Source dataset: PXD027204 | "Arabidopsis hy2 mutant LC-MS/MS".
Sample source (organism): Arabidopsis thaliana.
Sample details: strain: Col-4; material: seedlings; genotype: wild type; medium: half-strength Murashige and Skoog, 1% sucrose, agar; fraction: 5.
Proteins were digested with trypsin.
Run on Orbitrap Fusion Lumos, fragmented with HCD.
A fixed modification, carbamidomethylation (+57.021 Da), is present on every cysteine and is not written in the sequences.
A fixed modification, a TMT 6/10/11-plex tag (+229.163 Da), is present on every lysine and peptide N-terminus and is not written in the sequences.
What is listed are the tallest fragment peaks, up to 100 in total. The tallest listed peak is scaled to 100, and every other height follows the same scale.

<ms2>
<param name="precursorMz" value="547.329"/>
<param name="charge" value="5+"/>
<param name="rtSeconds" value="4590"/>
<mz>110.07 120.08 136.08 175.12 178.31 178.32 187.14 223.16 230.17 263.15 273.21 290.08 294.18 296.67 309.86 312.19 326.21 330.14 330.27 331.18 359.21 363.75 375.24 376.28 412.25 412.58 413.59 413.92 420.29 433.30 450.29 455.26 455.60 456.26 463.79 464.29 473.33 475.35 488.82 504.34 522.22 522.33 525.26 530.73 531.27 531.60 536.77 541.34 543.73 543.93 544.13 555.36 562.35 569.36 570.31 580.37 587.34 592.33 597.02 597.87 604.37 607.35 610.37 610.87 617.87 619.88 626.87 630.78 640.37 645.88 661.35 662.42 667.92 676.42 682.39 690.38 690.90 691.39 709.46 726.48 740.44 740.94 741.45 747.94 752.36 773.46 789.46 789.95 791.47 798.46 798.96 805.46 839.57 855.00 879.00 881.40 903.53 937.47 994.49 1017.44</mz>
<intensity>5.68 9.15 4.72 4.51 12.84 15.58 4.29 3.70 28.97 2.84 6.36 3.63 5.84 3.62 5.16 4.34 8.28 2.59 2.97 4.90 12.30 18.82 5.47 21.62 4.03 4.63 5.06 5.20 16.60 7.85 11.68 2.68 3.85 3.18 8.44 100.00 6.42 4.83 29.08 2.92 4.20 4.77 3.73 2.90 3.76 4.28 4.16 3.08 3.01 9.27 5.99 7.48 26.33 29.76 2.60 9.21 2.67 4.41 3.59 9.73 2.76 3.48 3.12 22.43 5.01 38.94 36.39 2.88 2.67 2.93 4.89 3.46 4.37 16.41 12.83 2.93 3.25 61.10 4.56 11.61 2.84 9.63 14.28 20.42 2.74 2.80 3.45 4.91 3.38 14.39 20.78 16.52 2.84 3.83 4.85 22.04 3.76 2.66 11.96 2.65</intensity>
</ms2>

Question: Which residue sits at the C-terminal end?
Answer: Lysine (K)

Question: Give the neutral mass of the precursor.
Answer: The m/z less the proton mass (1.00728), all multiplied by 5, is 2731.609 Da.

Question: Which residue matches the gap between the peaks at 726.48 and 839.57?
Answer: The two peaks differ by 113.09; this matches leucine or isoleucine (L/I), residue mass 113.08.

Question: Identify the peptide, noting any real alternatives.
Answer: EPNKPLTIEEFHIPRPK (prob. 99%)

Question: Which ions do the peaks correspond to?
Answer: 464.29 b4++ | 691.39 y9++ | 619.88 b7++ | 626.87 y8++ | 569.36 b6++ | 488.82 y6++ | 230.17 whole tag | 562.35 y7++ | 610.87 b7-H2O++ | 376.28 y1 | 798.96 y11++ isotope | 747.94 y10++ | 363.75 y4++ | 420.29 y5++ | 805.46 b10++ | 676.42 b8++ | 798.46 y11++ | 741.45 b9++ isotope | 682.39 y9-H2O++ | 359.21 b1 | 726.48 y4 | 740.94 b9++ | 543.93 p-NH3^5 | 120.08 imm(F) | 326.21 y6+++ | 473.33 y2 | 544.13 p-NH3^5 isotope | 294.18 internal PLT-H2O | 110.07 imm(H) | 375.24 y7+++ | 617.87 y8-H2O++ | 789.95 y11-NH3++ | 879.00 b11++ | 709.46 y4-NH3 | 312.19 internal PLT | 855.00 y12++ | 903.53 y13++ | 789.46 y11-H2O++ | 456.26 b2 | 543.73 p-H2O^5 | 839.57 y5 | 570.31 b3

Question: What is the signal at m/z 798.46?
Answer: m/z 798.46 is due to y11++, that is, the last 11 residues (TIEEFHIPRPK), charge 2+.

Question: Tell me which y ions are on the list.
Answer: y1, y2, y4, y5, y6, y7, y8, y9, y10, y11, y12 and y13.

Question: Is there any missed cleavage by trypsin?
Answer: Missed cleavages: none.

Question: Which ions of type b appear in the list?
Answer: b1, b2, b3, b4, b6, b7, b8, b9, b10 and b11.